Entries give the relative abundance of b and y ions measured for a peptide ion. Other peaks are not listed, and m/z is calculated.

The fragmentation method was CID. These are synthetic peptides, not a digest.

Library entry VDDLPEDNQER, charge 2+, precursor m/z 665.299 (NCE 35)
215.103/2% "b2",
304.162/1% "y2",
330.130/26% "b3",
331.149/4% "y5++",
432.220/1% "y3",
443.214/16% "b4",
444.196/11% "y7++",
500.738/3% "y8++",
540.266/1% "b5",
546.263/5% "y4",
558.252/3% "y9++",
615.765/3% "y10++",
784.336/2% "b7",
790.333/3% "y6",
887.385/100% "y7",
1000.469/2% "y8",
1115.496/2% "y9",
1155.480/1% "b10"

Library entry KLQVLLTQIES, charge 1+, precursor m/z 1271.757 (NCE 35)
469.313/2% "b4",
582.397/11% "b5",
695.481/22% "b6",
796.529/21% "b7",
803.451/2% "y7",
902.519/2% "y8",
924.588/43% "b8",
1030.578/2% "y9",
1037.672/100% "b9",
1166.714/83% "b10"

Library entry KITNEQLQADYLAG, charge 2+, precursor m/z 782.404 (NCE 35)
242.186/2% "b2",
260.160/2% "y3",
343.234/2% "b3",
423.224/3% "y4",
457.277/1% "b4",
478.264/2% "b8++",
538.251/3% "y5",
571.296/7% "b10++",
586.320/9% "b5",
609.288/6% "y6",
652.828/38% "b11++",
709.370/85% "b12++",
714.378/11% "b6",
737.346/44% "y7",
744.888/100% "b13++",
827.462/22% "b7",
850.430/6% "y8",
955.521/19% "b8",
978.489/5% "y9",
1026.558/12% "b9",
1107.532/2% "y10",
1141.585/11% "b10",
1221.575/2% "y11",
1304.648/13% "b11",
1322.622/2% "y12",
1417.732/2% "b12"

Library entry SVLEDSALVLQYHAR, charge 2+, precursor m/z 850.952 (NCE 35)
246.156/2% "y2",
300.192/3% "b3",
383.215/13% "y3",
429.234/2% "b4",
443.748/2% "y7++",
500.290/1% "y8++",
535.809/1% "y9++",
544.261/5% "b5",
546.278/42% "y4",
579.325/4% "y10++",
631.293/2% "b6",
636.838/7% "y11++",
674.337/52% "y5",
701.360/13% "y12++",
702.330/8% "b7",
728.378/9% "b13++",
757.902/36% "y13++",
763.896/1% "b14++",
787.421/100% "y6",
807.436/13% "y14++",
815.415/17% "b8",
886.489/57% "y7",
914.483/17% "b9",
999.573/40% "y8",
1027.567/7% "b10",
1070.611/17% "y9",
1155.626/6% "b11",
1157.643/20% "y10",
1272.670/14% "y11",
1318.689/5% "b12",
1401.712/8% "y12",
1455.748/8% "b13",
1514.796/2% "y13",
1526.785/7% "b14"

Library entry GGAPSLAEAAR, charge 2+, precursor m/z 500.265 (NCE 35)
175.119/3% "y1",
186.087/2% "b3",
246.156/2% "y2",
315.682/1% "y6++",
317.193/3% "y3",
370.172/2% "b5",
407.725/100% "y8++",
443.243/12% "y9++",
446.236/6% "y4",
471.754/2% "y10++",
483.256/13% "b6",
517.273/11% "y5",
554.293/4% "b7",
630.357/4% "y6",
683.336/3% "b8",
717.389/3% "y7",
754.373/2% "b9",
814.442/8% "y8",
825.410/2% "b10"

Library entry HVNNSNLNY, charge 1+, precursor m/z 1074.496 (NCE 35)
351.178/3% "b3",
465.220/9% "b4",
523.251/1% "y4",
552.253/9% "b5",
666.295/23% "b6",
724.326/3% "y6",
779.379/69% "b7",
838.369/15% "y7",
893.422/100% "b8",
937.437/5% "y8"

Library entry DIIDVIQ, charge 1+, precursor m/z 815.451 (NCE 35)
260.160/2% "y2",
342.202/3% "b3",
359.229/2% "y3",
457.229/18% "b4",
474.256/7% "y4",
556.298/100% "b5",
587.340/31% "y5",
669.382/87% "b6",
700.424/2% "y6"

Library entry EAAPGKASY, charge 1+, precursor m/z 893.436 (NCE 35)
468.245/2% "y4",
525.267/2% "y5",
554.293/3% "b6",
622.320/100% "y6",
625.330/13% "b7",
693.357/19% "y7",
712.362/10% "b8",
764.394/8% "y8"

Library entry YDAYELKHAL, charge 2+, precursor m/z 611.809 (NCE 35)
203.139/4% "y2",
279.098/36% "b2",
340.198/16% "y3",
350.135/27% "b3",
355.713/3% "y6++",
437.245/5% "y7++",
442.213/1% "b7++",
468.293/17% "y4",
472.764/100% "y8++",
510.743/13% "b8++",
513.198/7% "b4",
530.277/14% "y9++",
546.261/81% "b9++",
581.377/29% "y5",
642.241/7% "b5",
710.420/32% "y6",
755.325/9% "b6",
873.483/23% "y7",
883.420/2% "b7",
944.520/16% "y8",
1059.547/2% "y9"

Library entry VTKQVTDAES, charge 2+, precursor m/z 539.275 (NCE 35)
201.123/21% "b2",
235.092/1% "y2",
329.218/25% "b3",
439.217/100% "y8++",
489.741/45% "y9++",
522.204/6% "y5",
749.331/88% "y7",
877.426/77% "y8",
978.474/7% "y9"